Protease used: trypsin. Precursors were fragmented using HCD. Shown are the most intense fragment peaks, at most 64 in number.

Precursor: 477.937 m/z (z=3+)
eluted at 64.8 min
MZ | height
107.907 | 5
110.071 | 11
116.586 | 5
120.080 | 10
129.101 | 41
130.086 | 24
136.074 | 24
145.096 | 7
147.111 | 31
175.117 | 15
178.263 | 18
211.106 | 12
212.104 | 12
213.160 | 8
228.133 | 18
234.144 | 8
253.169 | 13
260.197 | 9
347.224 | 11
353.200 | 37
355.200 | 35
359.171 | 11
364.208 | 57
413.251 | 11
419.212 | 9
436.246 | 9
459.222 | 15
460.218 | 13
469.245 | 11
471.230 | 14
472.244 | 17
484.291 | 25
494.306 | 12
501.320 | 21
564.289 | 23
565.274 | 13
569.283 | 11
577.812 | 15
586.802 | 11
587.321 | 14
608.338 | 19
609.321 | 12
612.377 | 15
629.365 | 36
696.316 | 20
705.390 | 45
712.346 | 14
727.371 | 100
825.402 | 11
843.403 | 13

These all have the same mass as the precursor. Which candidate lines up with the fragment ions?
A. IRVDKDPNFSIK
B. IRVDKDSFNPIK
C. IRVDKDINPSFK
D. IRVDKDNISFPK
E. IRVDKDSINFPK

Best fit: A

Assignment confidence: very strong, 99%
Interpreted peaks: 364.21 b6²⁺, 705.39 y6, 129.10 y1-H2O, 353.20 y6²⁺, 355.20 b6-H2O²⁺, 147.11 y1, 484.29 b4, 130.09 y1-NH3, 608.34 y5, 577.81 b10-H2O²⁺, 612.38 b5, 253.17 b2-NH3, 494.31 y4, 359.17 internal PNF, 347.22 y3, 586.80 b10²⁺, 120.08 immonium F, 260.20 y2